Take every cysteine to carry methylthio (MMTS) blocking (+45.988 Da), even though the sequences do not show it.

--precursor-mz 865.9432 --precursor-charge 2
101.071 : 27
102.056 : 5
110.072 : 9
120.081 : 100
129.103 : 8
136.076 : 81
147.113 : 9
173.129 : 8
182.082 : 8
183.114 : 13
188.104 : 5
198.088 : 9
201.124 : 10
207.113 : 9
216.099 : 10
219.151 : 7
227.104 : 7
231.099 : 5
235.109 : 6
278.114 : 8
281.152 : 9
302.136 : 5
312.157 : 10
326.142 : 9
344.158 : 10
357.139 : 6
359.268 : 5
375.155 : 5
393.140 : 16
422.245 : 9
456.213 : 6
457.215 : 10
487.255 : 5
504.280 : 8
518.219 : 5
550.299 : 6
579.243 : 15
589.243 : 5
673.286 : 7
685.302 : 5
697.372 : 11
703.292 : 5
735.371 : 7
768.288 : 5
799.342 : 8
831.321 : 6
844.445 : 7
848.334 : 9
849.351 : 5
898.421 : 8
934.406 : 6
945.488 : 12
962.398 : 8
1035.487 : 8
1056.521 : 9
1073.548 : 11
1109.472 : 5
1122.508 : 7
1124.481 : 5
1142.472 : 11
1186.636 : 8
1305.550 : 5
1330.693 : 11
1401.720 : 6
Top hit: VTEAGSLQTFFQFQK, secure
Modified residues: none; Precursor error: +2.5 ppm; Bonds covered: 11 of 14; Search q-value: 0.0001; Species: Saccharomyces cerevisiae; Observed mass: 1729.872 Da; Order not shown by the fragments: V1-T2, G5-S6, F13-Q14
Annotated peaks: 101.071 immonium Q | 102.056 immonium E | 120.081 immonium F | 129.103 y1-18 | 147.113 y1 | 173.129 a2 | 183.114 b2-18 | 198.088 int. AGS-18 | 201.124 b2 | 216.099 int. AGS | 302.136 int. TEA | 312.157 b3-18 | 422.245 y3 | 550.299 y4 | 697.372 y5 | 844.445 y6 | 945.488 y7 | 1056.521 y8-17 | 1073.548 y8 | 1186.636 y9 | 1330.693 y11 | 1401.720 y12

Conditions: Origin (species): Saccharomyces cerevisiae. Sample conditions: material: mitochondria; method: Orbitrap Exploris 480, DDA positive mode. The protease used was trypsin.